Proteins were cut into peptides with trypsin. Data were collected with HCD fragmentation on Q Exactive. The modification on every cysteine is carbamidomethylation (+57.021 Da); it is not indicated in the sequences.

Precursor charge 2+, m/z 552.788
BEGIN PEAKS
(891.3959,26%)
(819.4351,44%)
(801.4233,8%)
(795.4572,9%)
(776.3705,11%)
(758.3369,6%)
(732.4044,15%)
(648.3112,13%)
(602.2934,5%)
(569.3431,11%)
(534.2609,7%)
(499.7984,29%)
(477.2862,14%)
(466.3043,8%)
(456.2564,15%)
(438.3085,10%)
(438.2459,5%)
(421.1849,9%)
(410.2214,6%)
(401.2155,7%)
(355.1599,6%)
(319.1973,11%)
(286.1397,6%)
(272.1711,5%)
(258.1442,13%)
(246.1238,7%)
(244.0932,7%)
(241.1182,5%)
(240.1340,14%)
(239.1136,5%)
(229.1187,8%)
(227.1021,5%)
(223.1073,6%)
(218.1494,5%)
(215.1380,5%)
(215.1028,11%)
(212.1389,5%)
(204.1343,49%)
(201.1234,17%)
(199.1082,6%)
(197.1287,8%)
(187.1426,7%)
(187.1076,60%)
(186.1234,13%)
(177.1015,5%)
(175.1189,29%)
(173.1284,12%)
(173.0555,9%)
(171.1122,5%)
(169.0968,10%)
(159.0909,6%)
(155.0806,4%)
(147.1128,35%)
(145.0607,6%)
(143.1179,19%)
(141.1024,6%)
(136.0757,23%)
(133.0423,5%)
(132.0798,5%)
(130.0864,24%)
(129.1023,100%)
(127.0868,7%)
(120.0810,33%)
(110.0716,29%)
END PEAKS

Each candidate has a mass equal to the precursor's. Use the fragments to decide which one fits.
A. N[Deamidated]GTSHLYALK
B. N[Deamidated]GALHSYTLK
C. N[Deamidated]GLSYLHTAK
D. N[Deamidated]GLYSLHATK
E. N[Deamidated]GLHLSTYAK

Answer: C
Tally of matched b and y ions: 2 for A, 3 for B, 10 for C, 8 for D and 6 for E.

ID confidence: almost certain
Assigned peaks:
110.0716  imm H
129.1023  y1-H2O
130.0864  y1-NH3
136.0757  imm Y
145.0607  a2
147.1128  y1
173.0555  b2
201.1234  y2-NH3
218.1494  y2
258.1442  a3
286.1397  b3
319.1973  y3
355.1599  b4-H2O
401.2155  y7-H2O²⁺
410.2214  y7²⁺
438.2459  y4-H2O
456.2564  y4
569.3431  y5
732.4044  y6
801.4233  y7-H2O
819.4351  y7